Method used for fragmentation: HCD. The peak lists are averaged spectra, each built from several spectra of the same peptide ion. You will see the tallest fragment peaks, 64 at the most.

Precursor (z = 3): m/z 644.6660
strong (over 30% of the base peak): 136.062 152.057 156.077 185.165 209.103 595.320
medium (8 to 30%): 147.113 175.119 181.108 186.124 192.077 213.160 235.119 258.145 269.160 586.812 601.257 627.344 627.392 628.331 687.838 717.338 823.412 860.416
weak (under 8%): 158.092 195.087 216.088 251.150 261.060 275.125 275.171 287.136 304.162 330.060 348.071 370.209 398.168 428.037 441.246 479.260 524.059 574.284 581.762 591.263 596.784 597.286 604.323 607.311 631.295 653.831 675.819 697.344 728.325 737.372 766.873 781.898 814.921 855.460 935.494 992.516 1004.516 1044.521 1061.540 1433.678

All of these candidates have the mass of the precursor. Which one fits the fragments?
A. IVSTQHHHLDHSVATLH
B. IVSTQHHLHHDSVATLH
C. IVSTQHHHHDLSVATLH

Choose C, IVSTQHHHHDLSVATLH. Matched ions (b and y): 9 for A, 8 for B and 11 for C.

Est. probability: 0.99
Explained peaks: y1+ = 156.077 | a2+ = 185.165 | b2+ = 213.160 | y2-H2O+ = 251.150 | internal SVA = 258.145 | y2+ = 269.160 | y3+ = 370.209 | y4+ = 441.246 | b10++ = 596.784 | y6+ = 627.344 | b12-H2O++ = 687.838 | b13-H2O++ = 737.372 | b14++ = 781.898 | b15-H2O++ = 823.412 | y8+ = 855.460 | y15++ = 860.416 | y9+ = 992.516